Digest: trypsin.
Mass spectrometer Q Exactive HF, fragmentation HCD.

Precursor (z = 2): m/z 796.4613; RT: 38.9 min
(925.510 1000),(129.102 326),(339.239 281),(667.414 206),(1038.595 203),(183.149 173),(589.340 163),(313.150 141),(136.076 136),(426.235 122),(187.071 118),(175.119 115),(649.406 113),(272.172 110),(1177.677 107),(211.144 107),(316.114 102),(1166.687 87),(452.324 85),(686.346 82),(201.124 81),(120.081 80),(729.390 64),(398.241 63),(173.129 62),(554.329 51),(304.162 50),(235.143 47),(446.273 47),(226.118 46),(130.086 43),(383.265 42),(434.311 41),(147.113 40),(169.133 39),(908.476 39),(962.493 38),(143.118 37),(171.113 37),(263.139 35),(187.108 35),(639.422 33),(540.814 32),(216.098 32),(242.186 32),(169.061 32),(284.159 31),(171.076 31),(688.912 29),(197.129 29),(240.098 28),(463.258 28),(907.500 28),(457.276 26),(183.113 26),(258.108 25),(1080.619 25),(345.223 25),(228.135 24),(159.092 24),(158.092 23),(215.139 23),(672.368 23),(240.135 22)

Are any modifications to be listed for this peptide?
Negative.

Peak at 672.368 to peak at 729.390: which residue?
The observed gap, 57.022, agrees with the residue mass of glycine (G), 57.021.

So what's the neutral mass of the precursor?
1590.908 Da [(m/z − 1.00728) × 2].

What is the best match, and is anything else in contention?
SGAPIKIPVGPETLGR
Conf.: firm, 99%
Also possible: n/a

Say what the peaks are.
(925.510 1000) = y9,(129.102 326) = ?,(339.239 281) = int. PIK,(667.414 206) = b7,(1038.595 203) = y10,(183.149 173) = int. PI-CO,(589.340 163) = ?,(313.150 141) = b4,(136.076 136) = ?,(426.235 122) = b5,(187.071 118) = ?,(175.119 115) = y1,(649.406 113) = b7-H2O,(272.172 110) = ?,(1177.677 107) = ?,(211.144 107) = int. PI,(316.114 102) = ?,(1166.687 87) = y11,(452.324 85) = int. PIKI,(686.346 82) = ?,(201.124 81) = ?,(120.081 80) = ?,(729.390 64) = y7,(398.241 63) = a5,(173.129 62) = ?,(554.329 51) = b6,(304.162 50) = ?,(235.143 47) = ?,(446.273 47) = y4,(226.118 46) = int. GAP,(130.086 43) = ?,(383.265 42) = ?,(434.311 41) = ?,(147.113 40) = ?,(169.133 39) = int. PV-CO,(908.476 39) = y9-NH3,(962.493 38) = ?,(143.118 37) = int. LG-CO,(171.113 37) = int. LG,(263.139 35) = ?,(187.108 35) = ?,(639.422 33) = a7,(540.814 32) = ?,(216.098 32) = b3,(242.186 32) = int. IK,(169.061 32) = ?,(284.159 31) = ?,(171.076 31) = ?,(688.912 29) = y13++,(197.129 29) = int. PV,(240.098 28) = ?,(463.258 28) = y9++,(907.500 28) = y9-H2O,(457.276 26) = ?,(183.113 26) = ?,(258.108 25) = ?,(1080.619 25) = ?,(345.223 25) = y3,(228.135 24) = ?,(159.092 24) = ?,(158.092 23) = y1-NH3,(215.139 23) = int. TL,(672.368 23) = y6,(240.135 22) = ?

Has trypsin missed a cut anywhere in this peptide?
It contains 1, located after K6.

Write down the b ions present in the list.
b3, b4, b5, b6 and b7.